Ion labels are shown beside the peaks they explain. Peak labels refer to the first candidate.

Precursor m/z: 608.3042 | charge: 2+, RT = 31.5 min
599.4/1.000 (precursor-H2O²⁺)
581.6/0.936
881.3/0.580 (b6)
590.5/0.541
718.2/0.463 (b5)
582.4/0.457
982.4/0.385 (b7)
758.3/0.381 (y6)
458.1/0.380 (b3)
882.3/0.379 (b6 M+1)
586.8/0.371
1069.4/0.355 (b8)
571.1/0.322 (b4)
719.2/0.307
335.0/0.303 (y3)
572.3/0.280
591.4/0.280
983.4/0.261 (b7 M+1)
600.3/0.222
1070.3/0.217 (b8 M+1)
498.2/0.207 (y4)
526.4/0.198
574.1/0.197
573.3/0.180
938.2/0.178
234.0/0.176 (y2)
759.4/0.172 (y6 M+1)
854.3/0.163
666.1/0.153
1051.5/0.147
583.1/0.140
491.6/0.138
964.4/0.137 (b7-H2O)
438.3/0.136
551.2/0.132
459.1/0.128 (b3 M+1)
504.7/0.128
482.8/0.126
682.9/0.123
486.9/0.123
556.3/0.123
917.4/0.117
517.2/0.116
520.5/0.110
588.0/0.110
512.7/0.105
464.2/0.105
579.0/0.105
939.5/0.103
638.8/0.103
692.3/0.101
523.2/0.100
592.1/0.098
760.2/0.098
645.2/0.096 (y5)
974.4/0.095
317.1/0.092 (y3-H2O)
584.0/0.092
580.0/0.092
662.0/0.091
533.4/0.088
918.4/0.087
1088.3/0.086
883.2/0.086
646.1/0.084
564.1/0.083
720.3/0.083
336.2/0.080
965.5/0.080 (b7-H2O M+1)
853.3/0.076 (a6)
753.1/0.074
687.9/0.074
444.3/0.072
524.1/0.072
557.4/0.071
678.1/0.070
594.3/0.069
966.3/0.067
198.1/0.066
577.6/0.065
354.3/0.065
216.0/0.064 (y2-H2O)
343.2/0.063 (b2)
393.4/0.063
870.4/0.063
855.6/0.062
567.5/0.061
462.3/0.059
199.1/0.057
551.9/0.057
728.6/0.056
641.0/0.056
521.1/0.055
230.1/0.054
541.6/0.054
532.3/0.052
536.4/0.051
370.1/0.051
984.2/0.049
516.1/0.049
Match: [+57.0215]-REDIFYTSK - low, 55%; or RE[+57.0215]DIFYTSK - very low, 10%
The doubt is over which residue is modified.

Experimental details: enzyme=trypsin. The fragments were produced by CID. MS2 resolution: low (0.5 m/z tolerance).